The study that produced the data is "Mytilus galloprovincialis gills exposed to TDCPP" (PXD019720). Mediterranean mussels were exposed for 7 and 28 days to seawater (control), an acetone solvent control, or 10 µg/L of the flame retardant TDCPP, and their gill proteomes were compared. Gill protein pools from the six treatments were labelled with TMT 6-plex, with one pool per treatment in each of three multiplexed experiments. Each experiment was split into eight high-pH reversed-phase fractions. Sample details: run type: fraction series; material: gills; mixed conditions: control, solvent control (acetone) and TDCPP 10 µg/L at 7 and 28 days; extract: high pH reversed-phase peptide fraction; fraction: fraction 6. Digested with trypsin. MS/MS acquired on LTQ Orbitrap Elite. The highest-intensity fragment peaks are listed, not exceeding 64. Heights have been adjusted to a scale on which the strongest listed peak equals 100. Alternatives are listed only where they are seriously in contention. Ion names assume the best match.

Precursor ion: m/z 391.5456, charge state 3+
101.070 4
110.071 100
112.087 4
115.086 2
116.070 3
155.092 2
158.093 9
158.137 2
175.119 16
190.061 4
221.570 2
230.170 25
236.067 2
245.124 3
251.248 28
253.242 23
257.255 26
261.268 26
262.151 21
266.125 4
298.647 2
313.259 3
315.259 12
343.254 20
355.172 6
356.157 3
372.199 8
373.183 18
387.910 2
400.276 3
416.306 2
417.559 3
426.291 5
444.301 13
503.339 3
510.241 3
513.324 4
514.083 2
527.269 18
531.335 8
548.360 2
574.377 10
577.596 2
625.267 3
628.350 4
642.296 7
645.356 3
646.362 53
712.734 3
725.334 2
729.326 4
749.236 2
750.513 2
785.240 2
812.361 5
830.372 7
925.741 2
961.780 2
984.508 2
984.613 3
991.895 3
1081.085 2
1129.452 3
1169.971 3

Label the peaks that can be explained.
101.070 Q immonium | 110.071 H immonium | 112.087 R-NH3 immonium | 158.093 y1-NH3 | 175.119 y1 | 230.170 tag ion | 245.124 y2-NH3 | 262.151 y2 | 266.125 HQ internal | 315.259 a1 | 343.254 b1 | 372.199 y3-H2O | 373.183 y3-NH3 | 416.306 a2 | 426.291 b2-H2O | 444.301 b2 | 503.339 a3 | 510.241 y4-NH3 | 513.324 b3-H2O | 527.269 y4 | 531.335 b3 | 625.267 y5-NH3 | 628.350 b4-H2O | 642.296 y5 | 646.362 b4 | 729.326 y6 | 812.361 y7-H2O | 830.372 y7

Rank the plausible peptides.
#1 (tmt)-LTSDHQSR (confident)

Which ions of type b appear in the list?
b1, b2, b3 and b4.